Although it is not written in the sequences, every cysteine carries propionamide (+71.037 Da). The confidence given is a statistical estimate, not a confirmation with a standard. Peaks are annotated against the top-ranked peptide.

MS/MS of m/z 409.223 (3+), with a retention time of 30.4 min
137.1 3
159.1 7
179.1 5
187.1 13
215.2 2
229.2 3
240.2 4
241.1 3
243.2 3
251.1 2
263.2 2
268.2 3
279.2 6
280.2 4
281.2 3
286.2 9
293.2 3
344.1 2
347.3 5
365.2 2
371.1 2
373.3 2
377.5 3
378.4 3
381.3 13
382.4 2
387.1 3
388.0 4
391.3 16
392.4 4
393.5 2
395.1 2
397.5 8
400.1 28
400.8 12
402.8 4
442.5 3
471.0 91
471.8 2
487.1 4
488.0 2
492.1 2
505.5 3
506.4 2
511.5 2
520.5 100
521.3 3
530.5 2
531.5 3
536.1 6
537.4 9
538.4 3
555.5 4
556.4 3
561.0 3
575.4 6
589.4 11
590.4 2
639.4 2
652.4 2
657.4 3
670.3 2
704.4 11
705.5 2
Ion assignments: y7^2 = 378.4, y9^2 = 471.0, y10^2 = 520.5, b2 = 187.1, b3 = 286.2, b7 = 657.4, b8^2 = 397.5, b3-18 = 268.2, a2 = 159.1
Top candidate: DAVGQSVHTIAK (highly likely)
Modifications: none
Molecular formula: C52H88N16O18
Monoisotopic mass: 1224.6463 Da
Explained intensity: 50%
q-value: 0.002
Organism: Clostridioides difficile
Residues the ladder does not order: D1-A2, G4-Q5, S6-V7, T9-K12

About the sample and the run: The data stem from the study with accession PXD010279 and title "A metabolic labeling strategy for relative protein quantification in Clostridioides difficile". This sample is of Clostridioides difficile 630 origin. Sample conditions: strain: 630Δerm; material: cells; extract: cytosolic protein fraction; medium: brain heart infusion (BHI) complex medium; time: late exponential phase; internal standard: 15N-labelled cells grown on 15N-CDCM. Cleaved with trypsin. Run on LTQ Orbitrap Velos, fragmented with CID. Low-resolution MS/MS; allow 0.5 m/z on fragment masses.